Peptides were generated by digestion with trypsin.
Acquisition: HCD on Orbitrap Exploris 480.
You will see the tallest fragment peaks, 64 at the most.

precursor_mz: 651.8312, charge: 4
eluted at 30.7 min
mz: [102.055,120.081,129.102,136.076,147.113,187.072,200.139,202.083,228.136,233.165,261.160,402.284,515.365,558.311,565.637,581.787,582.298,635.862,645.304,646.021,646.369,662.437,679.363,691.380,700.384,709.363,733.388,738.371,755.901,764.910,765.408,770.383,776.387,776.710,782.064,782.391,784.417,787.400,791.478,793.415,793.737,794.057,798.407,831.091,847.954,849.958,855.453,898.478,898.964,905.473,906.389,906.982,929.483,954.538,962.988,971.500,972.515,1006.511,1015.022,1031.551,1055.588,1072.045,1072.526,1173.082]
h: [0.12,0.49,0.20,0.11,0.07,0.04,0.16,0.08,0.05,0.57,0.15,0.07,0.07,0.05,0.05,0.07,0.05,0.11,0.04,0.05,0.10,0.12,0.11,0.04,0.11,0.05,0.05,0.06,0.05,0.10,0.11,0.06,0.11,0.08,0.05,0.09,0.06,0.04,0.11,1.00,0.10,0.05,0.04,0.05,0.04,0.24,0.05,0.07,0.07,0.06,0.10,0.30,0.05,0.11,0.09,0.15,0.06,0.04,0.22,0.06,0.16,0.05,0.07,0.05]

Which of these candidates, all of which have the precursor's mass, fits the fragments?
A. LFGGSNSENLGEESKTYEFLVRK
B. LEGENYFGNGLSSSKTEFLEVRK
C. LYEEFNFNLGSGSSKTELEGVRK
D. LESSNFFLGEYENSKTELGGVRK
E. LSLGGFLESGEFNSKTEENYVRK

Choice A, LFGGSNSENLGEESKTYEFLVRK. Count the b and y ions that match: 19 for A, 7 for B, 4 for C, 3 for D and 3 for E.

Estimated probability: 99%
Identified fragments:
m/z 147.113: y1
m/z 402.284: y3
m/z 515.365: y4
m/z 662.437: y5
m/z 791.478: y6
m/z 954.538: y7
m/z 1055.588: y8
m/z 635.862: y10++
m/z 700.384: y11++
m/z 764.910: y12++
m/z 793.415: y13++
m/z 849.958: y14++
m/z 906.982: y15++
m/z 971.500: y16++
m/z 1015.022: y17++
m/z 1072.045: y18++
m/z 782.064: y21+++
m/z 261.160: b2
m/z 906.389: b9
m/z 129.102: y1-H2O
m/z 691.380: y11-H2O++
m/z 755.901: y12-H2O++
m/z 784.417: y13-H2O++
m/z 898.478: y15-NH3++
m/z 962.988: y16-NH3++
m/z 1006.511: y17-NH3++
m/z 645.304: b7-H2O
m/z 233.165: a2
m/z 187.072: int GE
m/z 200.139: int NL-CO
m/z 202.083: int SN
m/z 228.136: int NL
m/z 102.055: immonium E
m/z 120.081: immonium F
m/z 136.076: immonium Y
m/z 765.408: y12++ isotope